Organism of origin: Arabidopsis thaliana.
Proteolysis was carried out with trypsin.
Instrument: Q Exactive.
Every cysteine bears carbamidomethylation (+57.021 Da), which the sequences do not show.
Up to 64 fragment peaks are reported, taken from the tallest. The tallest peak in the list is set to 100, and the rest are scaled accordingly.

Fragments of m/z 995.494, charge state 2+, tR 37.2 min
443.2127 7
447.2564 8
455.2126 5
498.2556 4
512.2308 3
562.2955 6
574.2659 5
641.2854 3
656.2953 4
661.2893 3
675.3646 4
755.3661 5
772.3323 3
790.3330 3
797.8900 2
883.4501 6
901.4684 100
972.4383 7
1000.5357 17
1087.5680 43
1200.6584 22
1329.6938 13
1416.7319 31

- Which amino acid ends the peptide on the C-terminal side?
  Lysine, K.

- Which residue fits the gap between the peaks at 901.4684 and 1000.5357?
  That is a gap of 99.0673, so it matches valine (V) (residue mass 99.0684).

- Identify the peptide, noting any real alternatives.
  VVEDMSELSVPELDSNVK [99%]

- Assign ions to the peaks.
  {"b(4)": 443.2127, "y(4)": 447.2564, "int. PELD": 455.2126, "int. PELDSN": 656.2953, "b(6)": 661.2893, "y(6)": 675.3646, "b(7)": 790.3330, "y(8)-H2O": 883.4501, "y(8)": 901.4684, "b(9)-H2O": 972.4383, "y(9)": 1000.5357, "y(10)": 1087.5680, "y(11)": 1200.6584, "y(12)": 1329.6938, "y(13)": 1416.7319}

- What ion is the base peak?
  The ion observed at m/z 901.4684 is y(8). It represents the last 8 residues (PELDSNVK), charge 1+.

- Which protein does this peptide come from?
  Histidinol dehydrogenase, chloroplastic (HISN8, Q9C5U8), residues 93 to 110; the same sequence is also encoded elsewhere (other genes: 1).

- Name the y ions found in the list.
  y4, y6, y8, y9, y10, y11, y12 and y13.